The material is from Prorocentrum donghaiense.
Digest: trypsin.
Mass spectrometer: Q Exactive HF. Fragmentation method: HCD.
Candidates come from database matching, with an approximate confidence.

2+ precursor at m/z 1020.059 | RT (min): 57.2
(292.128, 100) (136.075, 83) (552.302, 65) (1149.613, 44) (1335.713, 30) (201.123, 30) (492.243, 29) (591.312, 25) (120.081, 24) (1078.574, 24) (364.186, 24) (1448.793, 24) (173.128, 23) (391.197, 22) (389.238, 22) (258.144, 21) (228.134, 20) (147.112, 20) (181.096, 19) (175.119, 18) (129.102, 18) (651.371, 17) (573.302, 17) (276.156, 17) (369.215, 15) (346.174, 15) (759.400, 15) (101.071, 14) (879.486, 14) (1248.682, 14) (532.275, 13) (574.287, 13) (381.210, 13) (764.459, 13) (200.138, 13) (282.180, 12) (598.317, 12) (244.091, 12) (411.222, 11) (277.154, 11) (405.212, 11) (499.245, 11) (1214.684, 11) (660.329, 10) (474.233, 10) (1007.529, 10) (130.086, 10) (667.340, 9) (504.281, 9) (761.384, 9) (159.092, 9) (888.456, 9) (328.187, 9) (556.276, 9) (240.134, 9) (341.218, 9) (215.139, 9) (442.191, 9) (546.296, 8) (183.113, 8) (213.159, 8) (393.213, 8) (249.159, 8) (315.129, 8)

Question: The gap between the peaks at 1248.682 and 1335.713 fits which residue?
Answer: Peak-to-peak difference 87.031; matches serine (S), residue mass 87.032.

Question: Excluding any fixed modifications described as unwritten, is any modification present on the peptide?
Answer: None.

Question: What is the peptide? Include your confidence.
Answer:
- SLYQVLSVAAQDLVYLEK - 99%

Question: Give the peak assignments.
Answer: 292.13 is internal YQ; 136.08 is Imm-Y; 552.30 is y4; 1149.61 is y10; 1335.71 is y12; 201.12 is b2; 492.24 is b4; 591.31 is b5; 1078.57 is y9; 364.19 is b3; 1448.79 is y13; 173.13 is a2; 391.20 is internal YQV; 389.24 is y3; 258.14 is y2-H2O; 228.13 is internal QV; 147.11 is y1; 129.10 is y1-H2O; 651.37 is y5; 573.30 is b5-H2O; 276.16 is y2; 346.17 is b3-H2O; 101.07 is Imm-Q; 879.49 is y7; 1248.68 is y11; 574.29 is b5-NH3; 764.46 is y6; 200.14 is internal QV-CO; 244.09 is internal QD; 277.15 is internal LY; 405.21 is internal LYQ; 474.23 is b4-H2O; 130.09 is y1-NH3; 504.28 is internal LYQV; 328.19 is internal DLV; 341.22 is internal QVL; 183.11 is b2-H2O; 213.16 is internal VL; 249.16 is internal LY-CO; 315.13 is internal AQD